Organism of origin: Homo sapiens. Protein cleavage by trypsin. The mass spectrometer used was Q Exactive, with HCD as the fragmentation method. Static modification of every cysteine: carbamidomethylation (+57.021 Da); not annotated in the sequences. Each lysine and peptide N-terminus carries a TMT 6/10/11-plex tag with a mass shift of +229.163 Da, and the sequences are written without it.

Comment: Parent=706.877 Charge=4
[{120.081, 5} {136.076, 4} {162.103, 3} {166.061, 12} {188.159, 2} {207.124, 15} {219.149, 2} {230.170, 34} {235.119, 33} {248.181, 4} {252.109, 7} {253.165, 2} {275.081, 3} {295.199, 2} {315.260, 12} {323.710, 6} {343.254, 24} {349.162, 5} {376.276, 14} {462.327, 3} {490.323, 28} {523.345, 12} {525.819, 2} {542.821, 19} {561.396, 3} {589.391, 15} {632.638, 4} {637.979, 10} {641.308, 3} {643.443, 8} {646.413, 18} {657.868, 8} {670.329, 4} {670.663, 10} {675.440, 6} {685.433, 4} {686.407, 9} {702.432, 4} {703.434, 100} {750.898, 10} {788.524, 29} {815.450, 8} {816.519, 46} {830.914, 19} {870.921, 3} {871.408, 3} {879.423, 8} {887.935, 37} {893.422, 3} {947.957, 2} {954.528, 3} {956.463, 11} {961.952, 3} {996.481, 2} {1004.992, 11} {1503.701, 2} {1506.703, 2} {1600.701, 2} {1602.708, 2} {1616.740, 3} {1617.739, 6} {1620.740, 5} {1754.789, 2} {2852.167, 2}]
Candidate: IFVGGIPHNCGETELREYFK - 99%
Elemental formula: C123[13C]8H200N30[15N]2O35S
Theoretical neutral mass: 2823.4784 Da
Intensity explained: 84%
From protein: DAZ-associated protein 1 (DAZAP1, Q96EP5)
Location: 115-134
Fragment ions:
[{120.081, 5}(immonium F) {136.076, 4}(immonium Y) {162.103, 3}(unassigned) {166.061, 12}(unassigned) {188.159, 2}(unassigned) {207.124, 15}(internal PH-CO) {219.149, 2}(unassigned) {230.170, 34}(intact tag) {235.119, 33}(internal PH) {248.181, 4}(unassigned) {252.109, 7}(internal HN) {253.165, 2}(unassigned) {275.081, 3}(internal NC) {295.199, 2}(unassigned) {315.260, 12}(a1) {323.710, 6}(unassigned) {343.254, 24}(b1) {349.162, 5}(internal PHN) {376.276, 14}(y1) {462.327, 3}(a2) {490.323, 28}(b2) {523.345, 12}(y2) {525.819, 2}(b8++) {542.821, 19}(y6++) {561.396, 3}(a3) {589.391, 15}(b3) {632.638, 4}(unassigned) {637.979, 10}(y13+++) {641.308, 3}(unassigned) {643.443, 8}(unassigned) {646.413, 18}(b4) {657.868, 8}(y8++) {670.329, 4}(y14+++) {670.663, 10}(unassigned) {675.440, 6}(a5) {685.433, 4}(unassigned) {686.407, 9}(y3) {702.432, 4}(unassigned) {703.434, 100}(b5) {750.898, 10}(y10++) {788.524, 29}(a6) {815.450, 8}(y4) {816.519, 46}(b6) {830.914, 19}(y11++) {870.921, 3}(unassigned) {871.408, 3}(unassigned) {879.423, 8}(y12-NH3++) {887.935, 37}(y12++) {893.422, 3}(unassigned) {947.957, 2}(y13-NH3++) {954.528, 3}(y5-NH3) {956.463, 11}(y13++) {961.952, 3}(unassigned) {996.481, 2}(y14-NH3++) {1004.992, 11}(y14++) {1503.701, 2}(unassigned) {1506.703, 2}(unassigned) {1600.701, 2}(unassigned) {1602.708, 2}(unassigned) {1616.740, 3}(unassigned) {1617.739, 6}(unassigned) {1620.740, 5}(unassigned) {1754.789, 2}(unassigned) {2852.167, 2}(unassigned)]